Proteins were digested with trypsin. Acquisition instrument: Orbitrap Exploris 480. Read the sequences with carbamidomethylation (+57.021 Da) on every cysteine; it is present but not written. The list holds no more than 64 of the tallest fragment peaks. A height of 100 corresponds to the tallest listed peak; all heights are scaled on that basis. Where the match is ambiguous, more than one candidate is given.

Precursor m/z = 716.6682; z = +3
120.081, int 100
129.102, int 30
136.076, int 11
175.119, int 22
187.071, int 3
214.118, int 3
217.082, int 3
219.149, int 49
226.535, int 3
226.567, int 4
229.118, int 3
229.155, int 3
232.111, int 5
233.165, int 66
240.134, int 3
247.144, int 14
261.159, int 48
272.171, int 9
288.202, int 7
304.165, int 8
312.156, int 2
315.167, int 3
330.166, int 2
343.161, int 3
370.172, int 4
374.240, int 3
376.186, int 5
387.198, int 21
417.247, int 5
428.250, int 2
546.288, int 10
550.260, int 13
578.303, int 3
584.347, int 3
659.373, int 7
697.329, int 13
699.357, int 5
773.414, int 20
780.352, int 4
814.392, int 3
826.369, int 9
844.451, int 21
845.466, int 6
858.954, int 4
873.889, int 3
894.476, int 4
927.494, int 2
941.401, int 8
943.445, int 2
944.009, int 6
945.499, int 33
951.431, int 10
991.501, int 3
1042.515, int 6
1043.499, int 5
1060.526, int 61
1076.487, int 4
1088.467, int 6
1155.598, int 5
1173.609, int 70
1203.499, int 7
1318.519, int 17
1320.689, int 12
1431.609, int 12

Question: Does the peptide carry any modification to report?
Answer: No, none.

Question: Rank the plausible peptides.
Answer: FVGVGEKIDDFDEFYPDR 99%

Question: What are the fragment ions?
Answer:
imm(F): 120.081
imm(Y): 136.076
y1: 175.119
int GE: 187.071
int GVG: 214.118
a2: 219.149
int ID: 229.118
b2: 247.144
b3: 304.165
int GEK: 315.167
int GVGE: 343.161
y3-NH3: 370.172
y3: 387.198
int GEKI: 428.250
y4: 550.260
y5: 697.329
y12^2: 780.352
y6: 826.369
b9-H2O: 927.494
y7: 941.401
b9: 945.499
y16^2: 951.431
b10-H2O: 1042.515
b10-NH3: 1043.499
b10: 1060.526
y8: 1088.467
y9: 1203.499
y10: 1318.519
y11: 1431.609
Probable co-eluting peptide: IFLDTANLEEIR/2 at m/z 717.38, with b2 261.159, y2 288.202, b3 374.240, y3 417.247, y4 546.288, y5 659.373, y6 773.414, y7 844.451, y10 1173.609